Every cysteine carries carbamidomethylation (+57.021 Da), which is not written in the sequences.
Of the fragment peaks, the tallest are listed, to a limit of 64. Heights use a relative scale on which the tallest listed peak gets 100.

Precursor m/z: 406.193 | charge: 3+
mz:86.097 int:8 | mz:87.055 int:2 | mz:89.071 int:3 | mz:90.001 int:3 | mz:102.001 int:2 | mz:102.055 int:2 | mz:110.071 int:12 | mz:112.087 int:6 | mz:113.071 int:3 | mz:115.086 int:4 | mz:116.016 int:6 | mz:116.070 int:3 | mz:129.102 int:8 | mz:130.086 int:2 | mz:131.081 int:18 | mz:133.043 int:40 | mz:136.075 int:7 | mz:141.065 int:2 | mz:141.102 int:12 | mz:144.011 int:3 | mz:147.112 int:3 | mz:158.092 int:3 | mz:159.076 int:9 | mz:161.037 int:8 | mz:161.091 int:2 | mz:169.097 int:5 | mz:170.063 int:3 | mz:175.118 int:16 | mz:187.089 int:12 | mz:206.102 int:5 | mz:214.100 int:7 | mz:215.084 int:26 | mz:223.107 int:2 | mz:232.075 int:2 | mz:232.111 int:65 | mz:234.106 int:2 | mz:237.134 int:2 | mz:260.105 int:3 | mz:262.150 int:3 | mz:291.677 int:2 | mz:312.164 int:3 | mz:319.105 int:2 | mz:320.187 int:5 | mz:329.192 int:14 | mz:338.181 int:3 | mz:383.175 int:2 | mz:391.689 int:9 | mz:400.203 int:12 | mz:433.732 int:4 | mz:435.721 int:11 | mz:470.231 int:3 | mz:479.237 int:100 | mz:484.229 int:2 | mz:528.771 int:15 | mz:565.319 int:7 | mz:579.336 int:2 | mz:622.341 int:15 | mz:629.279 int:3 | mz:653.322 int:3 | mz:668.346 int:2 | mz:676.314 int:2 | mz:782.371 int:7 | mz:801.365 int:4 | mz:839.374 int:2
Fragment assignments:
* 112.087 = R-NH3 immonium
* 131.081 = internal SA-CO
* 133.043 = a1
* 141.065 = internal SA-H2O
* 158.092 = y1-NH3
* 159.076 = internal SA
* 175.118 = y1
* 232.075 = internal AC
* 232.111 = a2
* 260.105 = b2
* 291.677 = y5 2+
* 312.164 = y3-NH3
* 319.105 = internal SAC
* 320.187 = y6 2+
* 329.192 = y3
* 391.689 = y7-NH3 2+
* 400.203 = y7 2+
* 435.721 = y8 2+
* 470.231 = y9-H2O 2+
* 479.237 = y9 2+
* 528.771 = y10 2+
* 565.319 = y5-NH3
* 622.341 = y6-NH3
* 782.371 = y7-NH3
Match: CVSACGPRPGR (almost certain)
Modified residues: only the fixed ones
Neutral mass: 1215.557 Da
Order not shown by the fragments: P7-R8, P9-G10

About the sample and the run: The sample comes from Mus musculus. Experimental condition: treatment: anti-MCCA antibody pull-down. The proteins underwent trypsin digestion. Fragmentation was carried out by HCD, with Q Exactive as the instrument.